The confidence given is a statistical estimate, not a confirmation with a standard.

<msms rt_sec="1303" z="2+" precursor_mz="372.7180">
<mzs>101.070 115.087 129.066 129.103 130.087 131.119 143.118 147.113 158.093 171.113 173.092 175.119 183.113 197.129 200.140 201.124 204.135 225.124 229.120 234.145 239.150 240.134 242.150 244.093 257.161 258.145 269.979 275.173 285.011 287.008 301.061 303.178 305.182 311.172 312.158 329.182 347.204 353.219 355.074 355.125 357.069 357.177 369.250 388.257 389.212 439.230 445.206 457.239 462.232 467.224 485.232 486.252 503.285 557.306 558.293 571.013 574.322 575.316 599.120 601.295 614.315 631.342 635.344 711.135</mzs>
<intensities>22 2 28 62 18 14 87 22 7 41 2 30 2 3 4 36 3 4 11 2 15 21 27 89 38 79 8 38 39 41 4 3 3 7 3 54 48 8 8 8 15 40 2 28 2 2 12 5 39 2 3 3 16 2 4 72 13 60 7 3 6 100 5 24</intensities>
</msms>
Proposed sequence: IGADIQK
How sure: 0.50
Runners-up: LGADLQK [0.50]
Observed mass: 743.421 Da
Interpreted peaks under the best match: 631.342 (y6), 244.093 (GAD internal), 143.118 (a2), 258.145 (y2-NH3), 129.103 (y1-H2O), 329.182 (a4), 171.113 (b2), 357.177 (b4), 275.173 (y2), 257.161 (y2-H2O), 388.257 (y3), 242.150 (b3), 101.070 (immonium Q), 147.113 (y1), 130.087 (y1-NH3), 503.285 (y4), 574.322 (y5), 614.315 (y6-NH3), 486.252 (y4-NH3)

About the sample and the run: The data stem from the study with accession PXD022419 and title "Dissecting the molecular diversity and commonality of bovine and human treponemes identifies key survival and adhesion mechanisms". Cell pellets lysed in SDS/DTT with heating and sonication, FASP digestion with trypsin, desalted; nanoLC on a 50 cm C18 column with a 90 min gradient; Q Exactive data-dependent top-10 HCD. Sample details: material: cell pellet. The digestion used trypsin. Instrument: Q Exactive.